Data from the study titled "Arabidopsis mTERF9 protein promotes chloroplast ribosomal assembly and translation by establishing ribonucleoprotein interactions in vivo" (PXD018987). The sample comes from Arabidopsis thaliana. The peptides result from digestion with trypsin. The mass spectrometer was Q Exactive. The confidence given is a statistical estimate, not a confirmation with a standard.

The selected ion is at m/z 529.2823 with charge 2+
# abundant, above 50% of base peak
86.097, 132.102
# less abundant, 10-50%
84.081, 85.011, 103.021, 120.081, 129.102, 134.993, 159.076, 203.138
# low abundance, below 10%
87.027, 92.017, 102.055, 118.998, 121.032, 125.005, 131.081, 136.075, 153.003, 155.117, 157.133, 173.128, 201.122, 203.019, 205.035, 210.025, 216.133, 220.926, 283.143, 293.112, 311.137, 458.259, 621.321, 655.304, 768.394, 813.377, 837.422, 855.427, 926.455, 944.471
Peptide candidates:
1) LSKEYFSAI - 0.99
Modified residues: none
Theoretical neutral mass: 1056.5492 Da
Fragment assignments:
mz,ion
86.097,immonium L/I
132.102,y1
120.081,immonium F
203.138,y2
84.081,immonium K-NH3
159.076,internal-SA
136.075,immonium Y
173.128,a2
131.081,internal-SA-CO
201.122,b2
926.455,b8
944.471,y8
216.133,internal-SK
855.427,b7
458.259,b4
621.321,b5
837.422,b7-H2O
293.112,internal-EY
768.394,b6
283.143,internal-YF-CO
102.055,immonium E
311.137,internal-YF